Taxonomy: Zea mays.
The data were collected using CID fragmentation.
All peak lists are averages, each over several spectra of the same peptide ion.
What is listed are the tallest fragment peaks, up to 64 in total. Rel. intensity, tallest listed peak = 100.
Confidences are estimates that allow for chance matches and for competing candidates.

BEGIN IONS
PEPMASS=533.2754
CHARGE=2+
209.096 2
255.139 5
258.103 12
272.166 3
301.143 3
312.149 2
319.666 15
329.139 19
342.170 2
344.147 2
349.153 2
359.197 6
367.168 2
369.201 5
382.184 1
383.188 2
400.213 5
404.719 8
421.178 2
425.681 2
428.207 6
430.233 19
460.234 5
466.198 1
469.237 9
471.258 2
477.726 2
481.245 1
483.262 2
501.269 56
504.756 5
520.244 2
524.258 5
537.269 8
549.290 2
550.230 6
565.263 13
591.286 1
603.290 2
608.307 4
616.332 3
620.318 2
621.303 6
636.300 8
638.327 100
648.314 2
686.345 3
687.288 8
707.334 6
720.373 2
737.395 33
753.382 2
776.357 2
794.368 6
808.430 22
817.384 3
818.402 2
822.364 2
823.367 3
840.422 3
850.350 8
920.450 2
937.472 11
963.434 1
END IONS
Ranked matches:
  GAEAVHAASPR (99%)
PTMs: none; Calculated monoisotopic mass: 1064.5363 Da; Intensity explained: 85%; Residues the ladder does not order: P10-R11
Peak labels: y6 = 638.327; y5 = 501.269; y7 = 737.395; y8 = 808.430; y4 = 430.233; b4 = 329.139; y6^2 = 319.666; b6 = 565.263; b3 = 258.103; y9 = 937.472; y9^2 = 469.237; a6 = 537.269; y8^2 = 404.719; b7 = 636.300; y6-17 = 621.303; b5 = 428.207; b9 = 794.368; y3 = 359.197; b8 = 707.334; a5 = 400.213; y10^2 = 504.756; y9-18^2 = 460.234; y7^2 = 369.201; y2-17 = 255.139; prec-18^2 = 524.258; a7 = 608.307; y2 = 272.166; a4 = 301.143; b9-18 = 776.357; y6-18 = 620.318; internal-HAAS = 367.168; y5-18 = 483.262; y7-17 = 720.373; y3-17 = 342.170; y9-17 = 920.450; internal-HA = 209.096